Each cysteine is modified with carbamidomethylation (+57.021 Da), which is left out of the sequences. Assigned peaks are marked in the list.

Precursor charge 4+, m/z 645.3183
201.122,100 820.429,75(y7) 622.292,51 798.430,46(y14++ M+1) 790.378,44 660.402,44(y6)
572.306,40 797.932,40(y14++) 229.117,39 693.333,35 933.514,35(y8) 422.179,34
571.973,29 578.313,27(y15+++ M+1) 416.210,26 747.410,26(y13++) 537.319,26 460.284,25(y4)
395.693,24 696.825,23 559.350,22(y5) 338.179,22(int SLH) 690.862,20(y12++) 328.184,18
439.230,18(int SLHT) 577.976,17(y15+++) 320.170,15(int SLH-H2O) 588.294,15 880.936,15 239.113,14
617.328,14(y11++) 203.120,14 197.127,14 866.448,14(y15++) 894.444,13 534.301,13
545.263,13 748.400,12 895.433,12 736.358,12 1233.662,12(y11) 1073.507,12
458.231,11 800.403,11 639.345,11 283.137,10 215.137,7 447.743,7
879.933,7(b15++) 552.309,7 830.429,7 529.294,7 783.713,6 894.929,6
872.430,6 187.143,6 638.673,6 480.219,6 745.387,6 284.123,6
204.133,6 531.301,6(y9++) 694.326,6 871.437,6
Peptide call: ENCDKSLHTLFGDKLCTVATLR
Confidence in the match: 90%
Other possibilities: none
Modified residues: only the fixed ones
Share of listed intensity explained: 38%
Backbone bonds with an ion: 11 of 21
Protein: Albumin (ALB, P02768)
Location: 84-105
Taxon: Homo sapiens
Precursor neutral mass: 2577.244 Da

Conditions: Species: Homo sapiens. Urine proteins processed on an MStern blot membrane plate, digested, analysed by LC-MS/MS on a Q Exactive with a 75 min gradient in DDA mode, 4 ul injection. The sample: material: urine; method: MStern blot, Q Exactive, 75 min gradient, DDA. The peptide ions were fragmented by HCD.